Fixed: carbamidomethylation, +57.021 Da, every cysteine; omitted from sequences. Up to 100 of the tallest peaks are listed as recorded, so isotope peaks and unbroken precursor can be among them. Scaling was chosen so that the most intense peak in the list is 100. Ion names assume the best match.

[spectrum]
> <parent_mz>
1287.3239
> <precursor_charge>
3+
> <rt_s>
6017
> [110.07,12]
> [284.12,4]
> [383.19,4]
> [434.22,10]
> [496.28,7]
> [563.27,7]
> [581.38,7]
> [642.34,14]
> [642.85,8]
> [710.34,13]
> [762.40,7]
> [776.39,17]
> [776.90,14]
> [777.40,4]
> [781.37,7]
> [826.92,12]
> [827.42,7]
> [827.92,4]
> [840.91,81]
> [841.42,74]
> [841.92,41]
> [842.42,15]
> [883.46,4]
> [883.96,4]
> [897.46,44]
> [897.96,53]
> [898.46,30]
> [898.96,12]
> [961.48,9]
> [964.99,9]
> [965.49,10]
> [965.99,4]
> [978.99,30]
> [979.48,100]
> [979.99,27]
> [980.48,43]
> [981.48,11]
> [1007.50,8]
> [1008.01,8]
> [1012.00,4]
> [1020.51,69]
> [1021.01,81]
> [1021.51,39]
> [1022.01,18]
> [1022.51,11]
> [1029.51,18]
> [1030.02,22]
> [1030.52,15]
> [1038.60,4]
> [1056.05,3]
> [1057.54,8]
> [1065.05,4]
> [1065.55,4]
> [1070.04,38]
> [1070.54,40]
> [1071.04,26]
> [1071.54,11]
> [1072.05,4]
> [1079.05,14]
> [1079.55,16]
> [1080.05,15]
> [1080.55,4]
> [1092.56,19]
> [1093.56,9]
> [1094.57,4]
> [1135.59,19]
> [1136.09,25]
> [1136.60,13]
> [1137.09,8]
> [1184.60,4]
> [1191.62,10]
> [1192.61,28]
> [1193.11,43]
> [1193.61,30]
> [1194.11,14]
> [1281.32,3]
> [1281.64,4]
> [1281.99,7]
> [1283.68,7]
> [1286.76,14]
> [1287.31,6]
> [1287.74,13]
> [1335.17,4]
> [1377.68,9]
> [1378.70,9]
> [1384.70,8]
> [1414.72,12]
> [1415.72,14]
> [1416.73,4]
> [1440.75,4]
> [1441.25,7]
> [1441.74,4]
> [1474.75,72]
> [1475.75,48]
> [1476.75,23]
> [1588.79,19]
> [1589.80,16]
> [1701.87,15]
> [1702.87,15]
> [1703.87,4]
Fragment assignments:
434.22 → y(4)
563.27 → y(5) +E
710.34 → y(6) +F
781.37 → y(7) +A
979.48 → y(9) +PT
1092.56 → y(10) +L
1191.62 → y(11) +V
1377.68 → y(13) +GE
1474.75 → y(14) +P
1588.79 → y(15) +N
1701.87 → y(16) +L
1335.17 → b(24)(2+)
1384.70 → b(25)(2+) +V
961.48 → y(9)-H2O
1184.60 → b(21)-H2O(2+)
1281.32 → precursor-H2O(3+)
1287.31 → precursor(3+)
284.12 → PGE internal
383.19 → PGEV internal
496.28 → PGEVL internal
110.07 → imm. H
980.48 → y(9) iso1
981.48 → y(9) iso2
1093.56 → y(10) iso1
1094.57 → y(10) iso2
1281.64 → precursor-H2O(3+) iso1
1281.99 → precursor-H2O(3+) iso2
1475.75 → y(14) iso1
1476.75 → y(14) iso2
1589.80 → y(15) iso1
1702.87 → y(16) iso1
1703.87 → y(16) iso2
Likeliest peptide: (+42.01)-LGTIRPSSSVMNMHEIYTVLNPGEVLPTAFEASEK 90%
Modified residues: acetylation on the N-terminus | Molecular formula: C170H271N43O55S2 | Error: +8.5 ppm | Bond coverage: 11 of 34

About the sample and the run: The sample comes from Homo sapiens. Conditions of this sample: material: kidney tissue; method: LC-MS/MS, Q Exactive HF. Enzyme used for proteolysis: trypsin. The technique used to fragment the peptides was HCD.